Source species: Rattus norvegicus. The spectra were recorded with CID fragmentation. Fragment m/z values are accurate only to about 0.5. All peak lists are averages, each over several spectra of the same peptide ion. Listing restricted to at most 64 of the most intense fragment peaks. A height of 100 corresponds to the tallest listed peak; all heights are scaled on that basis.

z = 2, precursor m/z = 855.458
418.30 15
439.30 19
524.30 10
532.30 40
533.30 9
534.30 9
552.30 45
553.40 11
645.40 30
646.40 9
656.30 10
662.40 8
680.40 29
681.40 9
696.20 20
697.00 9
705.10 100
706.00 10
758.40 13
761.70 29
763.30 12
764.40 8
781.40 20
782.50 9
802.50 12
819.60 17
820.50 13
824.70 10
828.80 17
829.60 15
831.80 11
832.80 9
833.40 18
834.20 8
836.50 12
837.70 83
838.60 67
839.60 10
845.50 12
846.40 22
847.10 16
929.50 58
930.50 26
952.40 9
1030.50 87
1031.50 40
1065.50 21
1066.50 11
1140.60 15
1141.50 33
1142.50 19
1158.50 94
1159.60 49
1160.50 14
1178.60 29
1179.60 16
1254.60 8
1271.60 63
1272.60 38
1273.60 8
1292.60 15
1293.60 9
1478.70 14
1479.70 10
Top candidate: STLHLQTGNLLNWGR
Est. probability: 99%
Elemental formula: C75H120N24O22
Bond coverage: 11 of 14
From protein: Glutamate--cysteine ligase regulatory subunit (Gclm, P48508)
Species: Rattus norvegicus
Stretches of unproven order: S1-T2, G8-N9, G14-R15
Fragment ions: 705.10 (y12^2), 1158.50 (y10), 1030.50 (y9), 1271.60 (y11), 929.50 (y8), 1159.60 (y10 iso1), 552.30 (b5), 1031.50 (y9 iso1), 532.30 (y4), 1272.60 (y11 iso1), 645.40 (y5), 680.40 (b6), 761.70 (y13^2), 1178.60 (b11), 930.50 (y8 iso1), 846.40 (p-H2O^2), 1065.50 (b10), 781.40 (b7), 439.30 (b4), 1179.60 (b11 iso1), 418.30 (y3), 1140.60 (y10-H2O), 1292.60 (b12), 1478.70 (b13), 758.40 (y6), 763.30 (b7-H2O), 1066.50 (b10 iso1), 553.40 (b5 iso1), 1479.70 (b13 iso1), 524.30 (a5), 1293.60 (b12 iso1), 534.30 (b5-H2O), 952.40 (b9), 533.30 (y4 iso1), 681.40 (b6 iso1), 646.40 (y5 iso1), 782.50 (b7 iso1), 1254.60 (y11-NH3), 662.40 (b6-H2O)